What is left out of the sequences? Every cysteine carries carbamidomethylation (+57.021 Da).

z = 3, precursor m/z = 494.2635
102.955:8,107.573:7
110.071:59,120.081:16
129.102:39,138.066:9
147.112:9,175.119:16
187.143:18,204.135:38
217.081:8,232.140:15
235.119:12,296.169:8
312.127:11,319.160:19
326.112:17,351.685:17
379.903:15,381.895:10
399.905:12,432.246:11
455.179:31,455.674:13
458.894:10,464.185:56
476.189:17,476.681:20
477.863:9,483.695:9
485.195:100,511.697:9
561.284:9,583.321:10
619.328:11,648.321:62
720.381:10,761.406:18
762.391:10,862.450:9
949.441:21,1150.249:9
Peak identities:
147.112 → y1
204.135 → y2
319.160 → y3
432.246 → y4
561.284 → y5
648.321 → y6
761.406 → y7
862.450 → y8
235.119 → b2
619.328 → b6
720.381 → b7
129.102 → y1-H2O
351.685 → b7-H2O^2+
583.321 → internal PKGQAT
110.071 → imm H
Proposed sequence: HPKGQATISEIDGK
Reliability: 99%
PTMs: none
Chemical formula: C63H105N19O22
Calculated monoisotopic mass: 1479.7682 Da
Intensity explained: 41%
Protein: DNA-directed RNA polymerase subunit beta' (rpoC, A0ABM5M3F4)
Location: 964-977
Protein's organism: Bacillus atrophaeus
Neutral mass: 1479.769 Da
Residues the ladder does not order: H1-P2, K3-A6

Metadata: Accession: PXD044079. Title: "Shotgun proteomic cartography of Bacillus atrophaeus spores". Taxonomy: Bacillus atrophaeus ATCC 9372. Sample conditions: strain: ATCC 9372; material: spores; extract: SDS-PAGE single band, trypsin digest. The digestion used trypsin. The instrument in this experiment was Q Exactive HF.